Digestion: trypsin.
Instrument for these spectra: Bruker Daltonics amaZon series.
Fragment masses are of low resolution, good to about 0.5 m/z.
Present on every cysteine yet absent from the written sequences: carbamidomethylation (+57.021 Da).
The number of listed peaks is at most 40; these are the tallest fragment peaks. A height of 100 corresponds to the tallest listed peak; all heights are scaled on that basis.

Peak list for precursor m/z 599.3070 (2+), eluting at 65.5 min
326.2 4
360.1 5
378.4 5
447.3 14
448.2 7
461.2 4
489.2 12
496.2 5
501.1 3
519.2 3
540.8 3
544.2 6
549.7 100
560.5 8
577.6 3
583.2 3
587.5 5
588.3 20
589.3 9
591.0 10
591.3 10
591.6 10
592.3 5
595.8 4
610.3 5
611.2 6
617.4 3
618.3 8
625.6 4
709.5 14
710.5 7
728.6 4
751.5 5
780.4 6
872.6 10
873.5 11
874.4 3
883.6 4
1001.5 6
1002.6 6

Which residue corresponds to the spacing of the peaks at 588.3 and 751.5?
Between the peaks lies a gap of 163.2, matching tyrosine (Y), for which the residue mass is 163.1.

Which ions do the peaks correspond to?
360.1 y_3 +ANR, 447.3 y_4 +S, 610.3 y_5 +Y, 709.5 y_6 +V, 872.6 y_7 +Y, 1001.5 y_8 +E, 549.7 y_9++ +P, 326.2 b_3 +VPE, 489.2 b_4 +Y, 588.3 b_5 +V, 751.5 b_6 +Y, 461.2 a_4, 589.3 b_5 iso1, 710.5 y_6 iso1

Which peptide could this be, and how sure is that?
VPEYVYSANR (confidence 99%)

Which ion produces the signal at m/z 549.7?
The ion observed at m/z 549.7 is y_9++. It represents the last 9 residues (PEYVYSANR), charge 2+.